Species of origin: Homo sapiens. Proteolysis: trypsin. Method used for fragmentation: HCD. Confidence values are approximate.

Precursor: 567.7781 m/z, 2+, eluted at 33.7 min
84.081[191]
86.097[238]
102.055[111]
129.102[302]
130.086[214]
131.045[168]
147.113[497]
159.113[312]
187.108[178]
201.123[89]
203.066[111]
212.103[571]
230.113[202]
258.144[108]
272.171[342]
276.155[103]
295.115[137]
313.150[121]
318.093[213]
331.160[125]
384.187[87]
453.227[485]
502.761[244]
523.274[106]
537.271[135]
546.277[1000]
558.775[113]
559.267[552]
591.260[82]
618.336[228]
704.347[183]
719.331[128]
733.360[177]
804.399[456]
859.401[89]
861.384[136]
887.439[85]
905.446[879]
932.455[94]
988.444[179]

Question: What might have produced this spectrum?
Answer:
1) [Carbamyl]-SVTADRWEK - secure, 99%

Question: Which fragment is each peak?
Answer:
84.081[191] K-NH3 immonium
86.097[238] none
102.055[111] E immonium
129.102[302] y(1)-H2O
130.086[214] y(1)-NH3
131.045[168] b(1)
147.113[497] y(1)
159.113[312] none
187.108[178] none
201.123[89] int VT
203.066[111] none
212.103[571] b(2)-H2O
230.113[202] b(2)
258.144[108] y(2)-H2O
272.171[342] none
276.155[103] y(2)
295.115[137] none
313.150[121] b(3)-H2O
318.093[213] none
331.160[125] b(3)
384.187[87] b(4)-H2O
453.227[485] y(7)++
502.761[244] y(8)++
523.274[106] none
537.271[135] none
546.277[1000] none
558.775[113] prec-H2O++
559.267[552] prec-NH3++
591.260[82] none
618.336[228] y(4)
704.347[183] none
719.331[128] none
733.360[177] y(5)
804.399[456] y(6)
859.401[89] b(7)
861.384[136] none
887.439[85] y(7)-H2O
905.446[879] y(7)
932.455[94] none
988.444[179] b(8)

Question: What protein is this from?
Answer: Remodeling and spacing factor 1 (RSF1, Q96T23), residues 81 to 89.

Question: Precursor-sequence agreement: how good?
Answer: Against the calculated m/z of 567.7805, the error is -4.3 ppm.

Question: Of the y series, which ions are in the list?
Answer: y1, y2, y4, y5, y6, y7 and y8.